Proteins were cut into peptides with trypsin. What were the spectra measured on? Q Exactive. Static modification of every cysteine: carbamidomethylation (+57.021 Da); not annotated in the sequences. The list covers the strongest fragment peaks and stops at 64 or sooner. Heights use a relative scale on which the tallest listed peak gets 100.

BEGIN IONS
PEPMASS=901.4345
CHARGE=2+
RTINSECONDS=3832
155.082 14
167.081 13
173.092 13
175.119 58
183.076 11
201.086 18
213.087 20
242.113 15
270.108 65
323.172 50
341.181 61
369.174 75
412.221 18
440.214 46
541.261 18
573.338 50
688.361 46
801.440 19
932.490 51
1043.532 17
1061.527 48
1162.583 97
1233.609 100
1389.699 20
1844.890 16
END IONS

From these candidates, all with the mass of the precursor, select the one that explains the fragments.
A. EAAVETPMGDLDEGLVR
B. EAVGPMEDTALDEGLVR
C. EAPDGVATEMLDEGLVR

The answer is C. Per candidate, the matched b and y ions number 5 for A, 5 for B and 10 for C.

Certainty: 99%
Fragment annotation:
- 175.119: y1
- 573.338: y5
- 688.361: y6
- 801.440: y7
- 932.490: y8
- 1061.527: y9
- 1162.583: y10
- 1233.609: y11
- 1389.699: y13
- 201.086: b2
- 1043.532: y9-H2O
- 183.076: b2-H2O
- 173.092: a2
- 213.087: int(PD)
- 270.108: int(PDG)
- 369.174: int(PDGV)
- 440.214: int(PDGVA)
- 541.261: int(PDGVAT)